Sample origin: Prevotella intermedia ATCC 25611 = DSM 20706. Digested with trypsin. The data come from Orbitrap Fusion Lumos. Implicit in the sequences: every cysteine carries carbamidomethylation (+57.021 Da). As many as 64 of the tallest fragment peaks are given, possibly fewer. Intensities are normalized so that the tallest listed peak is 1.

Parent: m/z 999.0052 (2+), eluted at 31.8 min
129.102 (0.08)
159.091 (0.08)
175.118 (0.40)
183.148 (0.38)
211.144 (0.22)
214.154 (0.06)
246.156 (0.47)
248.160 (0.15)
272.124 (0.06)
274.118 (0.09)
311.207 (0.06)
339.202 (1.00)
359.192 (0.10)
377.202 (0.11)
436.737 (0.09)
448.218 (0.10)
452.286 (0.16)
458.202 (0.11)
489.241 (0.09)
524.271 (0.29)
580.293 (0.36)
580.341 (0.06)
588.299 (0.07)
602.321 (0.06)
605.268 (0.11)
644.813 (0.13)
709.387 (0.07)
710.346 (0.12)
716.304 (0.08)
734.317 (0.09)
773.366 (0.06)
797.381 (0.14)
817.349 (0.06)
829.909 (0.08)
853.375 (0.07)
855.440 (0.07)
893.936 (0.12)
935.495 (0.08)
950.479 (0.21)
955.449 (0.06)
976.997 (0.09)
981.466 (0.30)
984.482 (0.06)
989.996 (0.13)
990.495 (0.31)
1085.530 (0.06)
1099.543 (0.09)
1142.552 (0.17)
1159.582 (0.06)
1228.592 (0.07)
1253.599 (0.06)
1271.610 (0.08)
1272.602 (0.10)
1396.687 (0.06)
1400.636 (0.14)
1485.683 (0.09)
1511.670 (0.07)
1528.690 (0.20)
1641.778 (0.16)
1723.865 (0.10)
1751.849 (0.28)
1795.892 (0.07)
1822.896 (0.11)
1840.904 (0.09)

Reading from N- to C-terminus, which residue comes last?
That is arginine (R).

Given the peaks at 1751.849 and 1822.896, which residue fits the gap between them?
Subtraction gives 71.047, which matches the residue mass of alanine (A) (71.037).

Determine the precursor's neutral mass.
Neutral mass = 2 × (m/z − 1.00728) = 1995.996 Da.

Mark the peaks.
175.12 is y1; 246.16 is y2; 489.24 is y4; 602.32 is y5; 1159.58 is y10; 580.29 is y10²⁺; 644.81 is y11²⁺; 773.37 is y13²⁺; 829.91 is y14²⁺; 893.94 is y15²⁺; 950.48 is y16²⁺; 211.14 is b2; 339.20 is b3; 452.29 is b4; 580.34 is b5; 709.39 is b6; 1751.85 is b15; 1822.90 is b16; 855.44 is y7-NH3; 984.48 is y8-NH3; 1085.53 is y9-NH3; 1142.55 is y10-NH3; 1400.64 is y12-NH3; 1528.69 is y13-NH3; 1641.78 is y14-NH3; 183.15 is a2; 311.21 is a3; 1723.87 is a15; 990.00 is parent-H2O²⁺; 990.50 is parent-NH3²⁺

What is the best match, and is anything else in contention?
- [Delta:H(2)C(2)]-ALQIQEEGTENRINEAR	90%

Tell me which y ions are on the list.
y1, y2, y4, y5, y10, y11, y13, y14, y15 and y16.

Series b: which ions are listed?
b2, b3, b4, b5, b6, b15 and b16.